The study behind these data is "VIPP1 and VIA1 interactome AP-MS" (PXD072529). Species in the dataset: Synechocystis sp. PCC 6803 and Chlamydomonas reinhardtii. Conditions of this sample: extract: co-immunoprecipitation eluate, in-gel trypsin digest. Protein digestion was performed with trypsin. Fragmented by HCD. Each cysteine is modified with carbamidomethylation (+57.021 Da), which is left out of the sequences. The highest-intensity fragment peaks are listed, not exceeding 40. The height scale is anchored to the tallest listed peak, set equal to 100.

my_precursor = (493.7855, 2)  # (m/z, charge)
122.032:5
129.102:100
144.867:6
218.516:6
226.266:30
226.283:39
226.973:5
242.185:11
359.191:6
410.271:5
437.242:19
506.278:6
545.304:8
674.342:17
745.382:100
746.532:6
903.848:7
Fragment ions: y6 = 745.38, y7++ = 437.24, y5 = 674.34, b2 = 242.19, y4 = 545.30
Ranked matches:
1. LKAEQLER	highly likely
Formula: C42H75N13O14
Monoisotopic mass: 985.5556 Da
Matched intensity: 41%
Cleavages seen: 4 of 7
Neutral mass: 985.556 Da